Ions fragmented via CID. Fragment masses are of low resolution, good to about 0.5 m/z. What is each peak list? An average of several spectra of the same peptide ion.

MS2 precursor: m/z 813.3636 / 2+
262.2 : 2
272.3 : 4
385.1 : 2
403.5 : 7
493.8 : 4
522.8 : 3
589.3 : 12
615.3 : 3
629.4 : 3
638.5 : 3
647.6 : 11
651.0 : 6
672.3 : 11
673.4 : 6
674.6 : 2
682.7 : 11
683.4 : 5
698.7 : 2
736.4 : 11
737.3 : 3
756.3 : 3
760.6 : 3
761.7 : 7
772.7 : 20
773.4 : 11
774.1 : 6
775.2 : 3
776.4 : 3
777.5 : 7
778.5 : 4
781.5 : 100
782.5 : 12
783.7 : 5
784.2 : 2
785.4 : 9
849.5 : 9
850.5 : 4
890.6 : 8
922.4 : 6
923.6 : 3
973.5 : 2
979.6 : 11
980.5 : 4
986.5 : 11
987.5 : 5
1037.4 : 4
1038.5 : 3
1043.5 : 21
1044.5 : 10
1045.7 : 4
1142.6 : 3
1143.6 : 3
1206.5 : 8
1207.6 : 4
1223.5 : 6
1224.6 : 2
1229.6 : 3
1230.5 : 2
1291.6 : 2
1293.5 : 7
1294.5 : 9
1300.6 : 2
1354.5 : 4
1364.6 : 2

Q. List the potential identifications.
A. NFASYGHLM[+15.9949]GEMPR
Posterior probability: 0.99

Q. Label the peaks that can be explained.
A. 262.2 -> b2 | 272.3 -> y2 | 493.8 -> y8²⁺ | 589.3 -> y5 | 647.6 -> y11²⁺ | 682.7 -> y12²⁺ | 736.4 -> y6 | 737.3 -> y6 13C | 777.5 -> b7 | 778.5 -> b7 13C | 849.5 -> y7 | 850.5 -> y7 13C | 890.6 -> b8 | 986.5 -> y8 | 987.5 -> y8 13C | 1037.4 -> b9 | 1038.5 -> b9 13C | 1043.5 -> y9 | 1044.5 -> y9 13C | 1223.5 -> b11 | 1224.6 -> b11 13C | 1293.5 -> y11 | 1354.5 -> b12 | 1364.6 -> y12

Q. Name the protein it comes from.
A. Selenide, water dikinase (selD, P16456), residues 277 to 290.

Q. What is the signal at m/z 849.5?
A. mz=849.5; ion=y7; description=the last 7 residues (LMGEMPR), charge 1+

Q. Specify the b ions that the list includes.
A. b2, b7, b8, b9, b11 and b12.